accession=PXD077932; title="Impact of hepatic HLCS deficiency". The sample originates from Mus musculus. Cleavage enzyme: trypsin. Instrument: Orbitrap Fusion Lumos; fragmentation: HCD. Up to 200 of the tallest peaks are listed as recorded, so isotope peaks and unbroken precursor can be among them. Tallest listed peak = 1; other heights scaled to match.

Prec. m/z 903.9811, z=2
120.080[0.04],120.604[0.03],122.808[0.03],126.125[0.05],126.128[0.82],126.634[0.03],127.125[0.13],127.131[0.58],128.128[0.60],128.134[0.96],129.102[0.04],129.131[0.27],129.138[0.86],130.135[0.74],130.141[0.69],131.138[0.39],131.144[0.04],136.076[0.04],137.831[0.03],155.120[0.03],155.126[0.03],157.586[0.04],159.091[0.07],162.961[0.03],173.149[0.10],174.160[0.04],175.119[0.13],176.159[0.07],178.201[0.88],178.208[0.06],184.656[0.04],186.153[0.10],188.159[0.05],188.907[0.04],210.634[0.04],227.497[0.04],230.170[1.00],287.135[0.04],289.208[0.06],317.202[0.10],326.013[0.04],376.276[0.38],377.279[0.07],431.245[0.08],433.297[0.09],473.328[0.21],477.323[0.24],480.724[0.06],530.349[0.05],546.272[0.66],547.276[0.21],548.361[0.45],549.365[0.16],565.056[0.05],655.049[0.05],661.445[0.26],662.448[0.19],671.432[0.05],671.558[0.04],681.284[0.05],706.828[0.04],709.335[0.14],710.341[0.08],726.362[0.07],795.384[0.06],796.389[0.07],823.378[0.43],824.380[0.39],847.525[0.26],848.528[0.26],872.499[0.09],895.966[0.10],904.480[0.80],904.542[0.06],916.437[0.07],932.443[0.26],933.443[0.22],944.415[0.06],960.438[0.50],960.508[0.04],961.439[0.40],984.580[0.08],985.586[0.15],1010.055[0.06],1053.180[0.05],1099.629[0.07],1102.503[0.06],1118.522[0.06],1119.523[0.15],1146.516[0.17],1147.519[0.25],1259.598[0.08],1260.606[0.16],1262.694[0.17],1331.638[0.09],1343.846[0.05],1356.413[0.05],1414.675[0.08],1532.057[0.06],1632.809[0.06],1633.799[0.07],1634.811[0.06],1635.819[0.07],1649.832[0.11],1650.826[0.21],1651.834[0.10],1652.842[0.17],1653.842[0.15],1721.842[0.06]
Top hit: (+229.16)-SNDYNHWLATK(+229.16)
Confidence: 0.99
Elemental formula: C76[13C]8H125N19[15N]2O23
Monoisotopic mass: 1805.9466 Da
Intensity explained: 68%
Source protein: Carbamoyl-phosphate synthase [ammonia], mitochondrial (Cps1, Q8C196)
Protein positions: 137-147
Order not shown by the fragments: none
Fragment annotation:
reporter 126.125
reporter 126.128
reporter 127.125
reporter 127.131
reporter 128.128
reporter 128.134
reporter 129.131
reporter 129.138
reporter 130.135
reporter 130.141
reporter 131.138
reporter 131.144
immonium Y 136.076
immonium W 159.091
tag ion 230.170
a1 289.208
b1 317.202
y1 376.276
y1 13C 377.279
b2 431.245
y2 477.323
b6 2+ 480.724
y3-H2O 530.349
b3 546.272
b3 13C 547.276
y3 548.361
y3 13C 549.365
y4 661.445
y4 13C 662.448
b4 709.335
b4 13C 710.341
a5 795.384
b5 823.378
b5 13C 824.380
y5 847.525
y5 13C 848.528
a6 932.443
a6 13C 933.443
b6 960.438
b6 13C 961.439
y6 984.580
a7 1118.522
b7 1146.516
b8 1259.598